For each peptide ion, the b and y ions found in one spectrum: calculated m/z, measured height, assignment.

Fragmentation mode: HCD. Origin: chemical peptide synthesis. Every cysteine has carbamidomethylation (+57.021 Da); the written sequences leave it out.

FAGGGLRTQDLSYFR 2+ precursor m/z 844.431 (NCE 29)
pic 175.119 intensité 29 = y1
pic 219.113 intensité 5 = b2
pic 276.134 intensité 2 = b3
pic 322.187 intensité 5 = y2
pic 333.156 intensité 1 = b4
pic 485.251 intensité 5 = y3
pic 502.251 intensité 1 = b10(2+)
pic 503.261 intensité 1 = b6
pic 558.793 intensité 1 = b11(2+)
pic 572.283 intensité 6 = y4
pic 593.304 intensité 5 = y9(2+)
pic 602.309 intensité 2 = b12(2+)
pic 649.846 intensité 1 = y10(2+)
pic 659.362 intensité 6 = b7
pic 678.357 intensité 1 = y11(2+)
pic 685.367 intensité 100 = y5
pic 706.868 intensité 2 = y12(2+)
pic 735.378 intensité 4 = y13(2+)
pic 757.375 intensité 1 = b14(2+)
pic 770.897 intensité 3 = y14(2+)
pic 800.394 intensité 7 = y6
pic 888.469 intensité 4 = b9
pic 928.452 intensité 6 = y7
pic 1003.496 intensité 87 = b10
pic 1029.500 intensité 13 = y8
pic 1116.580 intensité 6 = b11
pic 1185.601 intensité 3 = y9
pic 1203.612 intensité 9 = b12
pic 1366.675 intensité 9 = b13
pic 1513.743 intensité 10 = b14

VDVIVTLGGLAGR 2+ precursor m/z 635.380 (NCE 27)
pic 175.119 intensité 2 = y1
pic 215.103 intensité 17 = b2
pic 232.140 intensité 9 = y2
pic 303.178 intensité 9 = y3
pic 314.171 intensité 84 = b3
pic 322.198 intensité 1 = y7(2+)
pic 372.722 intensité 1 = y8(2+)
pic 416.262 intensité 4 = y4
pic 422.256 intensité 1 = y9(2+)
pic 427.255 intensité 53 = b4
pic 473.283 intensité 24 = y5
pic 478.798 intensité 1 = y10(2+)
pic 526.324 intensité 14 = b5
pic 530.305 intensité 100 = y6
pic 627.371 intensité 6 = b6
pic 643.389 intensité 32 = y7
pic 740.455 intensité 2 = b7
pic 744.436 intensité 88 = y8
pic 797.477 intensité 2 = b8
pic 843.505 intensité 68 = y9
pic 854.498 intensité 1 = b9
pic 956.589 intensité 22 = y10
pic 967.582 intensité 1 = b10
pic 1038.619 intensité 1 = b11
pic 1055.657 intensité 4 = y11
pic 1170.684 intensité 2 = y12

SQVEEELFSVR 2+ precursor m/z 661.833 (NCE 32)
pic 175.119 intensité 9 = y1
pic 216.098 intensité 100 = b2
pic 274.187 intensité 3 = y2
pic 315.166 intensité 14 = b3
pic 361.219 intensité 15 = y3
pic 444.209 intensité 2 = b4
pic 508.288 intensité 18 = y4
pic 554.288 intensité 1 = y9(2+)
pic 573.251 intensité 1 = b5
pic 621.372 intensité 19 = y5
pic 702.294 intensité 1 = b6
pic 750.414 intensité 21 = y6
pic 815.378 intensité 1 = b7
pic 879.457 intensité 36 = y7
pic 1008.500 intensité 68 = y8
pic 1107.568 intensité 71 = y9

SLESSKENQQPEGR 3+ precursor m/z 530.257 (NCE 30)
pic 175.119 intensité 8 = y1
pic 201.123 intensité 44 = b2
pic 229.622 intensité 9 = y4(2+)
pic 232.140 intensité 14 = y2
pic 330.166 intensité 8 = b3
pic 361.183 intensité 7 = y3
pic 458.236 intensité 95 = y4
pic 502.238 intensité 9 = b9(2+)
pic 543.270 intensité 16 = y9(2+)
pic 586.294 intensité 13 = y5
pic 586.786 intensité 21 = y10(2+)
pic 630.302 intensité 55 = y11(2+)
pic 694.824 intensité 100 = y12(2+)
pic 828.396 intensité 9 = y7
pic 957.438 intensité 12 = y8

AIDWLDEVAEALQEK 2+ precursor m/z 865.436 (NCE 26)
pic 147.113 intensité 11 = y1
pic 185.128 intensité 30 = b2
pic 276.155 intensité 15 = y2
pic 300.155 intensité 66 = b3
pic 404.214 intensité 32 = y3
pic 486.235 intensité 69 = b4
pic 517.298 intensité 31 = y4
pic 588.335 intensité 39 = y5
pic 599.319 intensité 23 = b5
pic 714.346 intensité 11 = b6
pic 715.862 intensité 5 = y12(2+)
pic 717.378 intensité 34 = y6
pic 773.375 intensité 1 = y13(2+)
pic 788.415 intensité 89 = y7
pic 843.388 intensité 13 = b7
pic 887.483 intensité 40 = y8
pic 942.457 intensité 9 = b8
pic 1013.494 intensité 5 = b9
pic 1016.526 intensité 28 = y9
pic 1131.553 intensité 100 = y10
pic 1142.536 intensité 5 = b10
pic 1213.573 intensité 3 = b11
pic 1244.637 intensité 52 = y11
pic 1430.716 intensité 11 = y12
pic 1545.743 intensité 18 = y13

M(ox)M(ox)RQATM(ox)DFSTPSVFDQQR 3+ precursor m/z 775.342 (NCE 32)
pic 175.119 intensité 7 = y1
pic 290.123 intensité 1 = b4(2+)
pic 295.078 intensité 2 = b2
pic 303.178 intensité 3 = y2
pic 325.641 intensité 2 = b5(2+)
pic 376.165 intensité 5 = b6(2+)
pic 396.704 intensité 1 = y6(2+)
pic 431.236 intensité 33 = y3
pic 449.683 intensité 5 = b7(2+)
pic 451.179 intensité 3 = b3
pic 488.746 intensité 20 = y8(2+)
pic 507.196 intensité 36 = b8(2+)
pic 539.270 intensité 2 = y9(2+)
pic 546.263 intensité 16 = y4
pic 579.238 intensité 5 = b4
pic 580.730 intensité 3 = b9(2+)
pic 624.246 intensité 3 = b10(2+)
pic 650.275 intensité 12 = b5
pic 656.320 intensité 1 = y11(2+)
pic 674.770 intensité 1 = b11(2+)
pic 693.331 intensité 35 = y5
pic 751.323 intensité 10 = b6
pic 792.400 intensité 17 = y6
pic 879.432 intensité 27 = y7
pic 898.358 intensité 4 = b7
pic 976.485 intensité 100 = y8
pic 1013.385 intensité 12 = b8
pic 1077.532 intensité 11 = y9
pic 1160.453 intensité 4 = b9
pic 1164.564 intensité 17 = y10
pic 1247.485 intensité 1 = b10
pic 1311.633 intensité 2 = y11
pic 1348.533 intensité 2 = b11
pic 1426.660 intensité 1 = y12

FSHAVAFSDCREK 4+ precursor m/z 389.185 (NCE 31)
pic 147.113 intensité 35 = y1
pic 186.587 intensité 3 = b3(2+)
pic 235.108 intensité 9 = b2
pic 296.647 intensité 80 = y4(2+)
pic 354.161 intensité 39 = y5(2+)
pic 372.167 intensité 46 = b3
pic 397.677 intensité 81 = y6(2+)
pic 432.257 intensité 10 = y3
pic 440.544 intensité 28 = y11(3+)
pic 443.204 intensité 38 = b4
pic 469.554 intensité 30 = y12(3+)
pic 471.211 intensité 64 = y7(2+)
pic 506.729 intensité 51 = y8(2+)
pic 542.272 intensité 20 = b5
pic 556.264 intensité 17 = y9(2+)
pic 591.782 intensité 34 = y10(2+)
pic 592.287 intensité 100 = y4
pic 613.309 intensité 26 = b6
pic 660.312 intensité 2 = y11(2+)
pic 707.314 intensité 43 = y5
pic 794.346 intensité 94 = y6
pic 941.415 intensité 18 = y7
pic 1012.452 intensité 15 = y8

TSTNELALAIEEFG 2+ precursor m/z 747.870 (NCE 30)
pic 189.087 intensité 4 = b2
pic 223.108 intensité 100 = y2
pic 352.150 intensité 12 = y3
pic 481.193 intensité 7 = y4
pic 533.220 intensité 16 = b5
pic 594.277 intensité 8 = y5
pic 646.304 intensité 12 = b6
pic 665.314 intensité 8 = y6
pic 717.341 intensité 23 = b7
pic 778.398 intensité 3 = y7
pic 830.425 intensité 21 = b8
pic 901.463 intensité 47 = b9
pic 1014.547 intensité 13 = b10
pic 1143.589 intensité 5 = b11

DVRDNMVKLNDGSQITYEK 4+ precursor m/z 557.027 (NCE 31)
pic 147.113 intensité 100 = y1
pic 270.637 intensité 3 = y4(2+)
pic 276.155 intensité 33 = y2
pic 371.204 intensité 3 = b3
pic 439.219 intensité 32 = y3
pic 486.231 intensité 7 = b4
pic 536.284 intensité 12 = b9(2+)
pic 540.266 intensité 70 = y4
pic 593.306 intensité 17 = b10(2+)
pic 600.274 intensité 24 = b5
pic 650.819 intensité 14 = b11(2+)
pic 653.350 intensité 37 = y5
pic 722.846 intensité 5 = b13(2+)
pic 731.314 intensité 23 = b6
pic 781.409 intensité 4 = y6
pic 786.875 intensité 5 = b14(2+)
pic 830.383 intensité 41 = b7
pic 958.477 intensité 9 = b8

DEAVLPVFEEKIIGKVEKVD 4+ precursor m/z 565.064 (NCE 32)
pic 134.045 intensité 2 = y1
pic 233.113 intensité 4 = y2
pic 245.077 intensité 100 = b2
pic 295.163 intensité 1 = y5(2+)
pic 316.114 intensité 45 = b3
pic 359.211 intensité 1 = y6(2+)
pic 361.208 intensité 7 = y3
pic 387.721 intensité 3 = y7(2+)
pic 415.182 intensité 9 = b4
pic 419.919 intensité 1 = y11(3+)
pic 444.263 intensité 4 = y8(2+)
pic 490.251 intensité 4 = y4
pic 500.806 intensité 2 = y9(2+)
pic 511.956 intensité 3 = y13(3+)
pic 528.266 intensité 2 = b5
pic 544.978 intensité 2 = y14(3+)
pic 577.329 intensité 83 = y15(3+)
pic 589.319 intensité 4 = y5
pic 615.024 intensité 21 = y16(3+)
pic 625.319 intensité 1 = b6
pic 629.374 intensité 3 = y11(2+)
pic 648.047 intensité 1 = y17(3+)
pic 671.726 intensité 1 = y18(3+)
pic 693.896 intensité 5 = y12(2+)
pic 717.414 intensité 1 = y6
pic 724.388 intensité 1 = b7
pic 767.430 intensité 28 = y13(2+)
pic 774.436 intensité 7 = y7
pic 816.964 intensité 9 = y14(2+)
pic 865.490 intensité 33 = y15(2+)
pic 887.520 intensité 4 = y8
pic 922.032 intensité 5 = y16(2+)
pic 1000.604 intensité 2 = y9
pic 1128.699 intensité 1 = y10

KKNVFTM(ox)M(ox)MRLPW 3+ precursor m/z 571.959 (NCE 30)
pic 129.102 intensité 49 = b2(2+)
pic 186.124 intensité 5 = b3(2+)
pic 205.097 intensité 46 = y1
pic 257.197 intensité 7 = b2
pic 302.150 intensité 100 = y2
pic 371.240 intensité 3 = b3
pic 415.234 intensité 7 = y3
pic 425.209 intensité 6 = y6(2+)
pic 433.234 intensité 6 = b7(2+)
pic 470.309 intensité 6 = b4
pic 498.727 intensité 7 = y7(2+)
pic 506.751 intensité 4 = b8(2+)
pic 549.251 intensité 5 = y8(2+)
pic 571.335 intensité 20 = y4
pic 617.377 intensité 10 = b5
pic 622.785 intensité 3 = y9(2+)
pic 650.322 intensité 37 = b10(2+)
pic 702.376 intensité 31 = y5
pic 706.864 intensité 47 = b11(2+)
pic 718.425 intensité 5 = b6
pic 755.391 intensité 3 = b12(2+)
pic 793.388 intensité 3 = y12(2+)
pic 849.411 intensité 25 = y6
pic 996.446 intensité 3 = y7
pic 1097.494 intensité 3 = y8

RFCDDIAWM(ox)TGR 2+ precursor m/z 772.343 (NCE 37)
pic 175.119 intensité 30 = y1
pic 232.140 intensité 25 = y2
pic 304.177 intensité 3 = b2
pic 333.188 intensité 17 = y3
pic 439.695 intensité 2 = b7(2+)
pic 464.207 intensité 6 = b3
pic 532.735 intensité 2 = b8(2+)
pic 579.234 intensité 63 = b4
pic 606.252 intensité 3 = b9(2+)
pic 694.261 intensité 100 = b5
pic 737.340 intensité 2 = y6
pic 807.345 intensité 17 = b6
pic 878.383 intensité 56 = b7
pic 965.451 intensité 4 = y8
pic 1064.462 intensité 25 = b8
pic 1240.509 intensité 2 = y10
pic 1387.577 intensité 3 = y11